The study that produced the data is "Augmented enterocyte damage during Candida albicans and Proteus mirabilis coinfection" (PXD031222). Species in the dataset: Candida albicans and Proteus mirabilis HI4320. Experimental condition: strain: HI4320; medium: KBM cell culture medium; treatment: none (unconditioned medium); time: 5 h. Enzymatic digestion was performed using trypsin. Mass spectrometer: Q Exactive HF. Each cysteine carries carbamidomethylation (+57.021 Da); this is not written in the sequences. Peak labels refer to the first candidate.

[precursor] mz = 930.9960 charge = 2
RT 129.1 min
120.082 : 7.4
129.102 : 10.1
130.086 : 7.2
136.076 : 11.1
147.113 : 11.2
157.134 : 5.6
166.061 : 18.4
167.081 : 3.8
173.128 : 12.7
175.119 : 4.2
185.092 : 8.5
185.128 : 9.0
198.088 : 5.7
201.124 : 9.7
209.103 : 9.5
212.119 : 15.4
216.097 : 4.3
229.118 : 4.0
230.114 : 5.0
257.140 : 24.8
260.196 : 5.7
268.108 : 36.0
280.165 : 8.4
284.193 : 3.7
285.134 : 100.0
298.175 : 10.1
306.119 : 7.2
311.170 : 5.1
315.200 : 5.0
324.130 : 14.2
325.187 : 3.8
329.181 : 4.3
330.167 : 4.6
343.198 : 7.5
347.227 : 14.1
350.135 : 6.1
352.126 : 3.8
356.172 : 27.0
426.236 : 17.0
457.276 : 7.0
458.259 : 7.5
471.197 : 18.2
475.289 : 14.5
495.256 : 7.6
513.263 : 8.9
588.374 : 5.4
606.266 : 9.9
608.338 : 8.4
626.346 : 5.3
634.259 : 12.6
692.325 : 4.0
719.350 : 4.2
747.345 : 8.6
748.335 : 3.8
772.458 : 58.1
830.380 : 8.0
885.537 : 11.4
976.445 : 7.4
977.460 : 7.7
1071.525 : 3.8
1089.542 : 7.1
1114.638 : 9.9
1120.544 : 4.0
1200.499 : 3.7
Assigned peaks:
147.113 y1
260.196 y2
347.227 y3
475.289 y4
588.374 y5
772.458 y7
885.537 y8
1114.638 y10
285.134 b2
356.172 b3
471.197 b4
634.259 b5
747.345 b6
976.445 b8
1089.542 b9
129.102 y1-18
130.086 y1-17
457.276 y4-18
458.259 y4-17
830.380 b7-18
1071.525 b9-18
257.140 a2
606.266 a5
719.350 a6
167.081 int PS-18
173.128 int SI-28
185.092 int PS
198.088 int QS-18
201.124 int SI
209.103 int HA
216.097 int QS
230.114 int TQ
280.165 int IPS-18
298.175 int IPS
311.170 int SIQ-18
324.130 int HAD
325.187 int LTQ-18
329.181 int SIQ
343.198 int LTQ
350.135 int ADY
426.236 int QIPS
513.263 int PSIQS
626.346 int PSIQSI
120.082 imm(F)
136.076 imm(Y)
Proposed sequence: FHADYLTQIPSIQSIK [very strong, 99%]
Elemental formula: C86H133N21O25
Theoretical neutral mass: 1859.9781 Da
Error: -0.4 ppm
Matched intensity: 78%
Taxon: Proteus mirabilis
Neutral mass: 1859.977 Da
Residues the ladder does not order: F1-H2, T7-Q8, P10-S11